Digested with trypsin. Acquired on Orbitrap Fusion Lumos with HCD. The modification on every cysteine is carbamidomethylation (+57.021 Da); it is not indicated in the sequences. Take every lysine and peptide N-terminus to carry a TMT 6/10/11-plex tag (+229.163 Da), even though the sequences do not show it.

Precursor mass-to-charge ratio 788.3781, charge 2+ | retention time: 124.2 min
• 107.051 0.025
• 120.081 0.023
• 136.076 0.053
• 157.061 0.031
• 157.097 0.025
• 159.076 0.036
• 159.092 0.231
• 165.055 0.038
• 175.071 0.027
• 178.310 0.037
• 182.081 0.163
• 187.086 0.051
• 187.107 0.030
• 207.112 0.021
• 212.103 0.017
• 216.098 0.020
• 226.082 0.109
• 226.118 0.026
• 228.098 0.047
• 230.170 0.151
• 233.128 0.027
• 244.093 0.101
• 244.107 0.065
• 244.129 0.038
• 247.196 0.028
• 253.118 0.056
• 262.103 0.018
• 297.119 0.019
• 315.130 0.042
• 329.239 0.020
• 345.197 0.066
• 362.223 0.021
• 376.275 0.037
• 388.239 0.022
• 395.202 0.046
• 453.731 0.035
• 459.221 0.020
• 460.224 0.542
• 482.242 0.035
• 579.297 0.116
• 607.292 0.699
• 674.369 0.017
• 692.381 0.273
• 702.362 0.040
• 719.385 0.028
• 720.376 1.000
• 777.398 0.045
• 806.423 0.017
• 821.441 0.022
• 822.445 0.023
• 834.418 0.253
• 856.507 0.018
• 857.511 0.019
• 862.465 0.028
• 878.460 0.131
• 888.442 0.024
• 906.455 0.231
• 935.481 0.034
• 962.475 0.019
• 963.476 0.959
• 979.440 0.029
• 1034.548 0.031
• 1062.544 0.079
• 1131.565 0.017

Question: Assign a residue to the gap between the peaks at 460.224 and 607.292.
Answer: The peaks are 147.068 apart, matching phenylalanine (F) with residue mass 147.068.

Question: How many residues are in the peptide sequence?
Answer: It has 12 residues.

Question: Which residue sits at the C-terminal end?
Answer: Tyrosine (Y)

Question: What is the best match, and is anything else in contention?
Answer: DDFLWGVSSSAY
Probability correct: 99%

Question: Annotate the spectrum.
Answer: b4 720.376, b6 963.476, b3 607.292, b2 460.224, a4 692.381, immonium W 159.092, b5 906.455, y1 182.081, whole tag 230.170, a5 878.460, a3 579.297, int(SSS-H2O) 244.093, b7 1062.544, b1 345.197, int(WG) 244.107, y2 253.118, immonium Y 136.076, b4-H2O 702.362, int(GVS) 244.129, int(SA) 159.076, a6 935.481, a7 1034.548, int(SS-H2O) 157.061, int(VS) 187.107, int(SS) 175.071, int(GVS-H2O) 226.118, int(GV) 157.097, b5-H2O 888.442, immonium F 120.081, int(SSS) 262.103, b8-H2O 1131.565

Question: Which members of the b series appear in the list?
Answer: b1, b2, b3, b4, b5, b6 and b7.

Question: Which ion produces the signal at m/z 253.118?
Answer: The peak at m/z 253.118 is the ion y2, which here means the last 2 residues (AY), charge 1+.

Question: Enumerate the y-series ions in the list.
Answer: y1 and y2.

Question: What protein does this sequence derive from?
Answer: Lactase/phlorizin hydrolase (Lct, F8VPT3), residues 908 to 919.